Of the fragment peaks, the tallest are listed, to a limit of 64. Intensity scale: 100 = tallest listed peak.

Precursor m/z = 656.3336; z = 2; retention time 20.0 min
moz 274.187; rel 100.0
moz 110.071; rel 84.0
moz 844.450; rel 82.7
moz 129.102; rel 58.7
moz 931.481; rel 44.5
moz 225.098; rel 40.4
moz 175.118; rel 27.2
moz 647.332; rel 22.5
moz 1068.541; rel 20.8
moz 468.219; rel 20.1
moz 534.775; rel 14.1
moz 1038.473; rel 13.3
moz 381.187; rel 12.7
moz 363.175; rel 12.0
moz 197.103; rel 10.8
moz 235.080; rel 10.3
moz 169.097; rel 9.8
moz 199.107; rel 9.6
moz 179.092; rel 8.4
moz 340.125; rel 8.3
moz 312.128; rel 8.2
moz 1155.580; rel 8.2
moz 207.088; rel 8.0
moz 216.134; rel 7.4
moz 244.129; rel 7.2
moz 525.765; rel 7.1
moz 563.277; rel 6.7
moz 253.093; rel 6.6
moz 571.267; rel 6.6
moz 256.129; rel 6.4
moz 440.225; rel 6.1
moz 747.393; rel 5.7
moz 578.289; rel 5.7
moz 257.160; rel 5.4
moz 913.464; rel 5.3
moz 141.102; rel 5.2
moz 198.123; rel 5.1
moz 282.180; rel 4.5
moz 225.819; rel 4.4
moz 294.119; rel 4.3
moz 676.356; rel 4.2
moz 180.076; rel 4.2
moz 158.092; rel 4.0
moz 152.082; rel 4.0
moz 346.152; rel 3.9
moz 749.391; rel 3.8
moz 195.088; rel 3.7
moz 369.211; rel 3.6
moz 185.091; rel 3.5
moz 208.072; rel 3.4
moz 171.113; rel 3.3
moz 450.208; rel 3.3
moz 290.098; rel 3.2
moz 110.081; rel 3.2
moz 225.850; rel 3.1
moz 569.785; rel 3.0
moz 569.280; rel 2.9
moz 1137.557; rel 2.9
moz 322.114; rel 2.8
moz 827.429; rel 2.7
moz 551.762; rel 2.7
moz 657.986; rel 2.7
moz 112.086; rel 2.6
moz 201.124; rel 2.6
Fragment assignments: 110.071 = immonium H | 112.086 = immonium R-NH3 | 129.102 = a1 | 141.102 = int. PA-CO | 158.092 = y1-NH3 | 169.097 = int. PA | 175.118 = y1 | 185.091 = int. SP | 197.103 = int. SH-CO | 201.124 = int. LS | 207.088 = int. SH-H2O | 216.134 = a2 | 225.098 = int. SH | 244.129 = b2 | 256.129 = int. SPA | 257.160 = y2-NH3 | 274.187 = y2 | 282.180 = int. PAL | 290.098 = int. SSD | 294.119 = int. SHS-H2O | 312.128 = int. SHS | 363.175 = b3-H2O | 369.211 = int. SPAL | 381.187 = b3 | 440.225 = a4 | 450.208 = b4-H2O | 468.219 = b4 | 525.765 = y10-H2O^2+ | 534.775 = y10^2+ | 563.277 = y5 | 569.280 = b11^2+ | 569.785 = b11^2+ isotope | 571.267 = int. PALSSD | 578.289 = y11^2+ | 647.332 = prec-H2O^2+ | 676.356 = y6 | 747.393 = y7 | 749.391 = b7 | 827.429 = y8-NH3 | 844.450 = y8 | 913.464 = y9-H2O | 931.481 = y9 | 1038.473 = b10 | 1068.541 = y10 | 1137.557 = b11 | 1155.580 = y11
Possible peptides:
  (cam)-VSHSPALSSDVR 0.80
  anything else 0.20
Precursor neutral mass: 1310.653 Da

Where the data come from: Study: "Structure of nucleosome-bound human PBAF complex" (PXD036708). The sample comes from Homo sapiens. PBAF (expressed in Expi293F cells) mixed 1:1 with acetylated nucleosome plus ADP-BeF3, cross-linked with DSS, acetone precipitated, reduced, alkylated, trypsin digested, C18 desalted; EASY-nLC, Q Exactive DDA, pLink2 analysis. The sample: strain: Expi293F; material: purified recombinant PBAF complex bound to acetylated nucleosome; treatment: DSS cross-linking with ADP-BeF3. The proteins underwent trypsin digestion. Note that the data were acquired on Q Exactive with HCD fragmentation.